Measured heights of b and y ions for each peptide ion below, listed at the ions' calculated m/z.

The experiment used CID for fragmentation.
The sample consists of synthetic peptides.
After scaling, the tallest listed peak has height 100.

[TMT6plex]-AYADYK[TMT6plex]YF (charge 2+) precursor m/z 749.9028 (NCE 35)
m=301.207 h=15.0 = b1
m=464.271 h=15.0 = b2
m=535.308 h=10.0 = b3
m=585.832 h=34.0 = b6^2+
m=650.335 h=100.0 = b4
m=667.363 h=61.0 = b7^2+
m=686.407 h=12.0 = y3
m=813.398 h=6.0 = b5
m=849.471 h=85.0 = y4
m=964.498 h=13.0 = y5
m=1035.535 h=16.0 = y6
m=1170.656 h=1.0 = b6
m=1198.598 h=19.0 = y7

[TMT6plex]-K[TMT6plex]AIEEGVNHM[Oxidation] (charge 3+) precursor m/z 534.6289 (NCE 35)
m=166.053 h=1.9 = y1
m=294.218 h=1.9 = b1^2+
m=303.112 h=5.8 = y2
m=329.736 h=3.8 = b2^2+
m=386.278 h=5.8 = b3^2+
m=416.169 h=3.8 = y7^2+
m=417.155 h=5.8 = y3
m=450.800 h=9.6 = b4^2+
m=472.711 h=5.8 = y8^2+
m=508.229 h=100.0 = y9^2+
m=515.321 h=19.2 = b5^2+
m=516.224 h=17.3 = y4
m=543.832 h=5.8 = b6^2+
m=573.245 h=1.9 = y5
m=593.366 h=21.2 = b7^2+
m=650.387 h=57.7 = b8^2+
m=702.288 h=1.9 = y6
m=718.917 h=23.1 = b9^2+

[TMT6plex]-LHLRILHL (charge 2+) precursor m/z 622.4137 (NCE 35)
m=269.161 h=8.0 = y2
m=343.254 h=10.0 = b1
m=375.253 h=6.0 = b4^2+
m=382.245 h=2.0 = y3
m=431.795 h=3.0 = b5^2+
m=451.290 h=2.0 = y7^2+
m=480.313 h=8.0 = b2
m=488.337 h=13.0 = b6^2+
m=495.329 h=2.0 = y4
m=556.866 h=100.0 = b7^2+
m=593.397 h=6.0 = b3
m=651.430 h=4.0 = y5
m=749.498 h=3.0 = b4
m=764.514 h=7.0 = y6
m=862.582 h=4.0 = b5
m=901.573 h=21.0 = y7
m=975.667 h=12.0 = b6

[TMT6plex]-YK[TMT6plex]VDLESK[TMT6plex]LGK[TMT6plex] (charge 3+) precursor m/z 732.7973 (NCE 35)
m=376.276 h=32.0 = y1
m=393.234 h=3.1 = b1
m=425.284 h=1.0 = b3^2+
m=433.297 h=14.4 = y2
m=452.323 h=4.1 = y4^2+
m=482.797 h=37.1 = b4^2+
m=495.839 h=45.4 = y5^2+
m=539.339 h=2.1 = b5^2+
m=546.381 h=17.5 = y3
m=560.361 h=6.2 = y6^2+
m=603.860 h=9.3 = b6^2+
m=616.903 h=100.0 = y7^2+
m=647.376 h=2.1 = b7^2+
m=674.416 h=35.1 = y8^2+
m=723.950 h=14.4 = y9^2+
m=750.491 h=5.2 = b2
m=826.005 h=19.6 = b8^2+
m=849.560 h=6.2 = b3
m=882.547 h=24.7 = b9^2+
m=902.579 h=8.2 = y10^2+
m=903.639 h=8.2 = y4
m=911.058 h=7.2 = b10^2+
m=964.587 h=62.9 = b4
m=990.671 h=8.2 = y5
m=1077.671 h=4.1 = b5
m=1119.714 h=1.0 = y6
m=1206.714 h=12.4 = b6
m=1232.798 h=12.4 = y7
m=1293.745 h=2.1 = b7
m=1347.825 h=2.1 = y8

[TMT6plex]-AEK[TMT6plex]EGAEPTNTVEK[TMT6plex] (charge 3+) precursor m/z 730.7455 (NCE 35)
m=301.207 h=12.5 = b1
m=376.276 h=18.8 = y1
m=430.250 h=6.2 = b2
m=458.779 h=18.8 = b4^2+
m=487.290 h=18.8 = b5^2+
m=505.318 h=31.2 = y2
m=509.293 h=18.8 = y7^2+
m=522.808 h=31.2 = b6^2+
m=573.814 h=6.2 = y8^2+
m=587.329 h=100.0 = b7^2+
m=604.387 h=18.8 = y3
m=635.856 h=12.5 = b8^2+
m=686.380 h=12.5 = b9^2+
m=705.434 h=18.8 = y4
m=743.401 h=25.0 = b10^2+
m=793.925 h=12.5 = b11^2+
m=819.477 h=12.5 = y5
m=843.459 h=12.5 = b12^2+
m=880.993 h=6.2 = y12^2+
m=907.980 h=6.2 = b13^2+
m=1017.578 h=87.5 = y7
m=1173.652 h=18.8 = b7

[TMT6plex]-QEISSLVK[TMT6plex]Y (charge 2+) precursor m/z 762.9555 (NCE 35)
m=358.229 h=28.0 = b1
m=376.249 h=2.0 = y4^2+
m=487.271 h=74.0 = b2
m=539.339 h=49.0 = y2
m=600.355 h=36.0 = b3
m=638.407 h=33.0 = y3
m=672.419 h=100.0 = b8^2+
m=687.387 h=21.0 = b4
m=751.492 h=11.0 = y4
m=774.419 h=15.0 = b5
m=838.524 h=24.0 = y5
m=887.504 h=29.0 = b6
m=925.556 h=68.0 = y6
m=986.572 h=47.0 = b7
m=1038.640 h=47.0 = y7
m=1167.682 h=32.0 = y8

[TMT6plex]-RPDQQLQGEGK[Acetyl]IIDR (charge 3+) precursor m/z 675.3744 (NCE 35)
m=242.166 h=2.0 = b2^2+
m=290.146 h=3.0 = y2
m=299.679 h=100.0 = b3^2+
m=363.708 h=8.0 = b4^2+
m=372.224 h=5.0 = y6^2+
m=386.271 h=7.0 = b1
m=403.230 h=7.0 = y3
m=427.738 h=20.0 = b5^2+
m=483.324 h=3.0 = b2
m=484.280 h=18.0 = b6^2+
m=516.314 h=10.0 = y4
m=529.285 h=1.0 = y9^2+
m=548.309 h=22.0 = b7^2+
m=576.820 h=7.0 = b8^2+
m=585.828 h=2.0 = y10^2+
m=598.351 h=20.0 = b3
m=641.341 h=27.0 = b9^2+
m=649.857 h=2.0 = y11^2+
m=669.852 h=9.0 = b10^2+
m=686.420 h=3.0 = y5
m=726.410 h=4.0 = b4
m=743.441 h=27.0 = y6
m=754.905 h=39.0 = b11^2+
m=811.447 h=23.0 = b12^2+
m=819.926 h=3.0 = y14^2+
m=854.468 h=8.0 = b5
m=867.989 h=10.0 = b13^2+
m=872.484 h=7.0 = y7
m=925.502 h=81.0 = b14^2+
m=929.505 h=34.0 = y8
m=967.552 h=6.0 = b6
m=1057.564 h=13.0 = y9
m=1095.611 h=3.0 = b7
m=1152.632 h=1.0 = b8
m=1170.648 h=5.0 = y10
m=1281.675 h=2.0 = b9
m=1298.706 h=1.0 = y11
m=1338.696 h=2.0 = b10
m=1426.765 h=16.0 = y12

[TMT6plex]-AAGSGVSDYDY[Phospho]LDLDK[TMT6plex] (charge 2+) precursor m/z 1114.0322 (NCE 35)
m=372.244 h=8.0 = b2
m=376.276 h=86.0 = y1
m=429.266 h=13.0 = b3
m=491.303 h=15.0 = y2
m=516.298 h=13.0 = b4
m=573.319 h=23.0 = b5
m=604.387 h=66.0 = y3
m=672.388 h=36.0 = b6
m=719.414 h=14.0 = y4
m=734.826 h=10.0 = y9^2+
m=759.420 h=15.0 = b7
m=778.342 h=10.0 = y10^2+
m=827.876 h=5.0 = y11^2+
m=832.498 h=10.0 = y5
m=856.387 h=14.0 = y12^2+
m=874.447 h=100.0 = b8
m=899.903 h=5.0 = y13^2+
m=928.414 h=8.0 = y14^2+
m=963.932 h=5.0 = y15^2+
m=1037.510 h=38.0 = b9
m=1075.527 h=73.0 = y6
m=1152.537 h=58.0 = b10
m=1190.554 h=11.0 = y7
m=1353.618 h=77.0 = y8
m=1395.567 h=8.0 = b11
m=1468.645 h=20.0 = y9
m=1508.651 h=8.0 = b12
m=1555.677 h=30.0 = y10
m=1623.678 h=52.0 = b13
m=1654.745 h=16.0 = y11
m=1711.766 h=11.0 = y12
m=1736.762 h=11.0 = b14
m=1851.789 h=46.0 = b15
m=1855.820 h=7.0 = y14
m=1926.857 h=6.0 = y15

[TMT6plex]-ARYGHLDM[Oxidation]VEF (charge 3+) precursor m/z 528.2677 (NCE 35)
m=166.086 h=8.3 = y1
m=229.158 h=1.2 = b2^2+
m=295.129 h=2.4 = y2
m=407.730 h=1.2 = b5^2+
m=464.272 h=27.4 = b6^2+
m=521.785 h=11.9 = b7^2+
m=595.303 h=21.4 = b8^2+
m=644.837 h=42.9 = b9^2+
m=677.393 h=4.8 = b4
m=709.358 h=100.0 = b10^2+

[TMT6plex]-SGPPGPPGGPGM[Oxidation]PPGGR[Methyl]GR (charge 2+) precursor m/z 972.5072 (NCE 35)
m=317.202 h=8.0 = b1
m=374.224 h=17.0 = b2
m=402.257 h=2.0 = y3
m=457.735 h=2.0 = y9^2+
m=459.279 h=1.0 = y4
m=471.276 h=9.0 = b3
m=506.261 h=1.0 = y10^2+
m=516.300 h=4.0 = y5
m=534.772 h=1.0 = y11^2+
m=568.329 h=1.0 = b4
m=611.809 h=19.0 = y13^2+
m=613.353 h=8.0 = y6
m=625.351 h=56.0 = b5
m=660.336 h=2.0 = y14^2+
m=710.406 h=100.0 = y7
m=722.403 h=9.0 = b6
m=737.373 h=7.0 = y16^2+
m=785.899 h=60.0 = y17^2+
m=814.410 h=17.0 = y18^2+
m=819.456 h=9.0 = b7
m=856.941 h=18.0 = b17^2+
m=857.441 h=25.0 = y8
m=876.478 h=31.0 = b8
m=885.451 h=25.0 = b18^2+
m=914.463 h=22.0 = y9
m=933.499 h=71.0 = b9
m=1011.515 h=12.0 = y10
m=1030.552 h=4.0 = b10
m=1068.537 h=11.0 = y11
m=1087.573 h=37.0 = b11
m=1125.558 h=10.0 = y12
m=1222.611 h=5.0 = y13
m=1234.609 h=86.0 = b12
m=1319.664 h=14.0 = y14
m=1376.685 h=4.0 = y15
m=1485.736 h=9.0 = b15
m=1570.791 h=2.0 = y17
m=1627.812 h=4.0 = y18
m=1712.874 h=4.0 = b17
m=1769.896 h=9.0 = b18

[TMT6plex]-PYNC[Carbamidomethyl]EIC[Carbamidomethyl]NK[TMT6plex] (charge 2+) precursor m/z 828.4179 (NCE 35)
m=327.223 h=1.0 = b1
m=376.276 h=24.0 = y1
m=490.286 h=40.0 = b2
m=604.329 h=31.0 = b3
m=650.349 h=75.0 = y3
m=665.310 h=2.0 = y8^2+
m=763.433 h=62.0 = y4
m=764.360 h=100.0 = b4
m=892.476 h=31.0 = y5
m=893.402 h=85.0 = b5
m=1006.487 h=49.0 = b6
m=1052.507 h=42.0 = y6
m=1166.550 h=65.0 = y7
m=1280.560 h=26.0 = b8
m=1329.613 h=14.0 = y8

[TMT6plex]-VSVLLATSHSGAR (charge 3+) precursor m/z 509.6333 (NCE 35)
m=175.119 h=4.0 = y1
m=264.138 h=14.0 = y5^2+
m=303.178 h=10.0 = y3
m=307.654 h=10.0 = y6^2+
m=329.239 h=2.0 = b1
m=358.178 h=17.0 = y7^2+
m=390.210 h=38.0 = y4
m=393.696 h=21.0 = y8^2+
m=416.271 h=5.0 = b2
m=450.238 h=13.0 = y9^2+
m=515.339 h=24.0 = b3
m=527.268 h=45.0 = y5
m=569.345 h=11.0 = b9^2+
m=599.831 h=3.0 = y12^2+
m=612.861 h=10.0 = b10^2+
m=614.300 h=47.0 = y6
m=628.423 h=100.0 = b4
m=641.372 h=4.0 = b11^2+
m=676.890 h=7.0 = b12^2+
m=715.348 h=45.0 = y7
m=741.507 h=42.0 = b5
m=786.385 h=30.0 = y8
m=812.544 h=21.0 = b6
m=899.469 h=5.0 = y9
m=913.592 h=5.0 = b7
m=1000.624 h=2.0 = b8

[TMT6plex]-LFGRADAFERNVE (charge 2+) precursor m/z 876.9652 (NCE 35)
m=343.254 h=10.0 = b1
m=445.258 h=5.0 = b6^2+
m=480.777 h=1.0 = b7^2+
m=490.323 h=6.0 = b2
m=517.273 h=20.0 = y4
m=547.344 h=3.0 = b3
m=554.311 h=2.0 = b8^2+
m=603.797 h=1.0 = y10^2+
m=618.832 h=11.0 = b9^2+
m=632.307 h=2.0 = y11^2+
m=646.315 h=3.0 = y5
m=696.883 h=24.0 = b10^2+
m=703.445 h=12.0 = b4
m=705.842 h=14.0 = y12^2+
m=753.904 h=22.0 = b11^2+
m=774.482 h=8.0 = b5
m=793.384 h=6.0 = y6
m=803.439 h=44.0 = b12^2+
m=864.421 h=69.0 = y7
m=889.509 h=100.0 = b6
m=960.546 h=4.0 = b7
m=979.448 h=6.0 = y8
m=1050.485 h=8.0 = y9
m=1107.615 h=4.0 = b8
m=1236.657 h=21.0 = b9
m=1263.608 h=1.0 = y11
m=1410.676 h=2.0 = y12
m=1506.802 h=1.0 = b11

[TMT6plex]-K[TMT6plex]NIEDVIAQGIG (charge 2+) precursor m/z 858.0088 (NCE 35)
m=445.241 h=1.0 = y5
m=579.350 h=21.0 = b6^2+
m=587.428 h=1.0 = b1
m=635.892 h=30.0 = b7^2+
m=657.393 h=1.0 = y7
m=671.411 h=20.0 = b8^2+
m=735.440 h=52.0 = b9^2+
m=763.951 h=100.0 = b10^2+
m=814.555 h=1.0 = b3
m=820.493 h=40.0 = b11^2+
m=943.598 h=3.0 = b4
m=1058.625 h=7.0 = b5
m=1157.693 h=6.0 = b6
m=1270.777 h=11.0 = b7
m=1341.814 h=8.0 = b8